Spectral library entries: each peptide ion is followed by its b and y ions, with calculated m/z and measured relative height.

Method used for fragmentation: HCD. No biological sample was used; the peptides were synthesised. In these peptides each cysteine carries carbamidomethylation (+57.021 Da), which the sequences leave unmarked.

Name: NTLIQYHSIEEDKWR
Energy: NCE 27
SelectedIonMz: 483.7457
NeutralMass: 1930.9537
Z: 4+
M/Z  abundance  Annotation
175.119  48  y1
216.098  217  b2
245.126  24  y5(3+)
245.150  36  y3(2+)
302.664  229  y4(2+)
329.182  24  b3
361.198  84  y2
367.185  36  y5(2+)
400.532  60  y9(3+)
431.706  36  y6(2+)
454.886  132  y10(3+)
479.243  782  b8(2+)
488.248  48  y7(2+)
489.293  84  y3
497.572  277  y11(3+)
531.764  180  y8(2+)
535.267  999  y12(3+)
572.962  530  y13(3+)
600.294  277  y9(2+)
604.320  72  y4
606.644  96  y14(3+)
681.826  493  y10(2+)
733.363  48  y5
745.855  518  y11(2+)
802.397  289  y12(2+)
862.405  72  y6
975.489  24  y7
1062.521  48  y8
1199.605  12  b10

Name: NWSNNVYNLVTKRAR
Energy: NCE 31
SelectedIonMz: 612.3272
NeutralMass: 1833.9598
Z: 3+
M/Z  abundance  Annotation
175.119  40  y1
301.130  100  b2
388.162  20  b3
479.301  10  y8(2+)
560.833  120  y9(2+)
610.367  60  y10(2+)
667.389  80  y11(2+)
724.410  180  y12(2+)
767.926  999  y13(2+)
860.966  30  y14(2+)

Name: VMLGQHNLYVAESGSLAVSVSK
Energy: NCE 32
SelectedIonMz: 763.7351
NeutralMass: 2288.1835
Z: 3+
M/Z  abundance  Annotation
147.113  171  y1
231.116  371  b2
234.145  485  y2
333.213  171  y3
420.245  742  y4
447.237  143  b8(2+)
519.314  428  y5
528.768  228  b9(2+)
578.303  57  b10(2+)
590.351  657  y6
613.821  57  b11(2+)
666.339  114  b6
703.435  285  y7
780.382  257  b7
790.467  257  y8
847.488  799  y9
893.466  657  b8
934.520  856  y10
1056.530  999  b9
1063.563  571  y11
1134.600  485  y12
1155.598  485  b10
1226.635  228  b11
1355.678  86  b12

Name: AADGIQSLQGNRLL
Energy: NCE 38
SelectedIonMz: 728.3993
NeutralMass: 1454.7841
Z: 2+
M/Z  abundance  Annotation
143.081  330  b2
258.108  100  b3
315.130  380  b4
401.287  80  y3
428.214  70  b5
515.330  70  y4
572.352  430  y5
700.410  470  y6
813.494  240  y7
900.526  849  y8
1028.585  999  y9
1198.690  100  y11

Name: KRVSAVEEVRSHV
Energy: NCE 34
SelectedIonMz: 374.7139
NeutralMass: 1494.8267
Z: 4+
M/Z  abundance  Annotation
118.086  491  y1
192.640  35  b3(2+)
236.156  35  b4(2+)
249.643  105  y4(2+)
255.145  175  y2
271.674  53  b5(2+)
285.203  70  b2
299.177  701  y5(2+)
318.838  35  y8(3+)
321.208  53  b6(2+)
342.177  175  y3
363.698  228  y6(2+)
384.272  53  b3
385.560  35  b10(3+)
385.730  18  b7(2+)
428.220  999  y7(2+)
450.251  35  b8(2+)
456.585  280  y12(3+)
471.304  53  b4
477.754  456  y8(2+)
513.272  70  y9(2+)
542.341  315  b5
556.788  70  y10(2+)
577.836  140  b10(2+)
597.347  508  y5
621.352  53  b11(2+)
641.409  158  b6
684.373  35  y12(2+)
726.389  614  y6
770.452  53  b7
855.432  824  y7
899.495  53  b8
954.500  88  y8

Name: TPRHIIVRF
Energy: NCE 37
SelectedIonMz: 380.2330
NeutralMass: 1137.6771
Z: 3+
M/Z  abundance  Annotation
166.086  80  y1
211.132  80  y3(2+)
246.638  70  b4(2+)
322.187  100  y2
355.209  340  b3
392.745  40  y6(2+)
421.256  649  y3
470.796  60  y7(2+)
492.268  430  b4
519.322  290  y8(2+)
534.340  999  y4
605.352  50  b5
647.424  230  y5
784.483  120  y6

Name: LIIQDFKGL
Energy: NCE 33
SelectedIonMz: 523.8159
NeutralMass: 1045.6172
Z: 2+
M/Z  abundance  Annotation
132.102  50  y1
189.123  50  y2
227.175  999  b2
317.218  450  y3
340.259  50  b3
354.190  40  y6(2+)
410.732  130  y7(2+)
464.287  340  y4
579.314  529  y5
583.345  10  b5
707.372  529  y6
820.456  979  y7
915.530  20  b8
933.540  130  y8

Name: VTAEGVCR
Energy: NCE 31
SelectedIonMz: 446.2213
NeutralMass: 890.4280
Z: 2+
M/Z  abundance  Annotation
175.119  70  y1
201.123  200  b2
335.150  60  y2
396.687  10  y7(2+)
434.218  40  y3
491.239  490  y4
620.282  400  y5
691.319  999  y6
792.367  420  y7

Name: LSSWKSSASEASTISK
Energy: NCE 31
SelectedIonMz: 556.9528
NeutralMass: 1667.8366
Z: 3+
M/Z  abundance  Annotation
147.113  200  y1
201.123  629  b2
234.145  759  y2
268.158  20  y5(2+)
288.155  20  b3
347.229  270  y3
411.714  30  y8(2+)
424.219  20  b8(2+)
448.277  230  y4
474.235  40  b4
532.256  20  b10(2+)
535.309  649  y5
598.312  579  y12(2+)
606.346  999  y6
611.291  20  b12(2+)
689.362  50  b6
691.352  210  y13(2+)
734.868  539  y14(2+)
735.388  749  y7
776.394  70  b7
778.384  839  y15(2+)
822.420  420  y8
847.431  110  b8
893.457  140  y9
934.463  80  b9
980.490  270  y10
1063.505  40  b10
1067.521  699  y11
1195.616  140  y12
1322.622  20  b13

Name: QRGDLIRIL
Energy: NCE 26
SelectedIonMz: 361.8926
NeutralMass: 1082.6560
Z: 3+
M/Z  abundance  Annotation
132.102  80  y1
229.111  80  b4(2+)
245.186  40  y2
257.689  30  y4(2+)
285.167  10  b2
314.231  10  y5(2+)
342.188  20  b3
401.287  999  y3
420.246  240  b7(2+)
457.215  649  b4
476.788  30  b8(2+)
478.306  100  y8(2+)
514.371  879  y4
570.299  330  b5
627.455  140  y5
683.383  20  b6
799.504  40  y7

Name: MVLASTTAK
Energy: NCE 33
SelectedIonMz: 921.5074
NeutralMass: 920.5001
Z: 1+
M/Z  abundance  Annotation
147.113  220  y1
218.150  260  y2
231.116  989  b2
319.198  619  y3
344.200  999  b3
415.237  609  b4
420.245  679  y4
502.269  220  b5
507.277  929  y5
578.314  669  y6
691.398  649  y7